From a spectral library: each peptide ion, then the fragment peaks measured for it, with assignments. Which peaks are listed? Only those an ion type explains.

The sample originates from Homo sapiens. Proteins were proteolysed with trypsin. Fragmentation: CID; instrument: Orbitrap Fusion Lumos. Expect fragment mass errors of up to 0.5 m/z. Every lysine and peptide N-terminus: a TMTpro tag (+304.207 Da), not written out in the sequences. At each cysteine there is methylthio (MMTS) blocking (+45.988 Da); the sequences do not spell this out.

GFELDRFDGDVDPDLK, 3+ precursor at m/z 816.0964
836.03 <100> [b12(2+)]
776.43 <47> [y4]
729.03 <32> [b10(2+)]
642.89 <25> [b8(2+)]
564.37 <19> [y2]
942.15 <18> [b14(2+)]
451.35 <11> [y1]
866.47 <10> [b5]
990.59 <9> [y6]
1162.57 <9> [y8]
777.47 <8> [y4 iso1]
751.46 <7> [b4]
790.84 <7> [y11(2+)]
565.35 <6> [y2 iso1]
1670.74 <5> [b12]
991.52 <4> [y6 iso1]
867.50 <4> [b5 iso1]
1163.51 <4> [y8 iso1]
905.01 <3> [y13(2+)]
891.42 <3> [y5]
Confidence in the match: 0.99

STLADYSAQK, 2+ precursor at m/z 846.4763
792.40 <100> [b5]
900.43 <93> [y5]
837.60 <66> [prec-H2O(2+)]
451.30 <35> [y1]
737.39 <35> [y4]
1241.60 <33> [b9]
955.41 <28> [b6]
1015.47 <27> [y6]
1086.54 <24> [y7]
606.29 <23> [b3]
579.36 <20> [y2]
650.44 <19> [y3]
1042.44 <19> [b7]
677.42 <18> [b4]
1300.64 <17> [y9]
901.40 <17> [y5 iso1]
392.19 <17> [b1]
1095.50 <13> [b8-H2O]
793.31 <13> [b5 iso1]
1113.54 <12> [b8]
1199.57 <12> [y8]
1242.50 <11> [b9 iso1]
493.28 <10> [b2]
578.38 <7> [a3]
1016.38 <6> [y6 iso1]
651.37 <6> [y3 iso1]
1114.58 <5> [b8 iso1]
452.30 <5> [y1 iso1]
Confidence in the match: 0.99